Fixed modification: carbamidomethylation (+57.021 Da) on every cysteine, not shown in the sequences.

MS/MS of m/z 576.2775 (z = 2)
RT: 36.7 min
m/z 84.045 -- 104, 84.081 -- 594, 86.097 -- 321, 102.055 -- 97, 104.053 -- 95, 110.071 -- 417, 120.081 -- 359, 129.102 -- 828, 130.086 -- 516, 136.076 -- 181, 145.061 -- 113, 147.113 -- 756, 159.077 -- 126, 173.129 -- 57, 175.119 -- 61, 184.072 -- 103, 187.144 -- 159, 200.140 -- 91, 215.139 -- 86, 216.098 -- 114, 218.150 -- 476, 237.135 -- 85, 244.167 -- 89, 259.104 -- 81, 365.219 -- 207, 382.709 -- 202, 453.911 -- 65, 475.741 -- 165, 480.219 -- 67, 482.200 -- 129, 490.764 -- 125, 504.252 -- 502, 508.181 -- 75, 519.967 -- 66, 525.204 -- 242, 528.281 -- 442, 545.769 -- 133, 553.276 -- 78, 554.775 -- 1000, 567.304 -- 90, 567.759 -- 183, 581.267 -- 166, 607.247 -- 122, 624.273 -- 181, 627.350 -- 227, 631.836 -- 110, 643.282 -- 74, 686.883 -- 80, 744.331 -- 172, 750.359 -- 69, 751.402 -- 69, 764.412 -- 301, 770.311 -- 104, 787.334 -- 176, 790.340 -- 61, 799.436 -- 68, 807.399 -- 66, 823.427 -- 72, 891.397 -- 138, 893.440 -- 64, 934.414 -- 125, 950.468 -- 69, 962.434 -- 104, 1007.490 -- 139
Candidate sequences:
  [Carbamyl]-TGGEHVYFAK (secure)
PTMs: carbamylation on the N-terminus | Molecular formula: C52H74N14O16 | Mass error: -0.2 ppm | Cleavages seen: 9 of 9 | Taxon: Homo sapiens | Neutral mass: 1150.540 Da
Fragment ions: imm. E-H2O (84.045); imm. K-NH3 (84.081); imm. E (102.055); imm. H (110.071); imm. F (120.081); y1-H2O (129.102); y1-NH3 (130.086); imm. Y (136.076); b1 (145.061); y1 (147.113); b2-H2O (184.072); y2-H2O (200.140); y2 (218.150); int HV (237.135); b3 (259.104); y3 (365.219); y6++ (382.709); y8++ (475.741); y9++ (504.252); b5 (525.204); y4 (528.281); parent-NH3++ (567.759); b6 (624.273); y5 (627.350); y6 (764.412); b7 (787.334); b8 (934.414); y8 (950.468); y9 (1007.490)

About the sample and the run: Derived from Homo sapiens. Sample conditions: strain: U2OS; treatment: untreated; time: 0 h; extract: His10-SUMO-2 conjugate purification (denaturing). The peptides result from digestion with trypsin. Fragmentation used: HCD.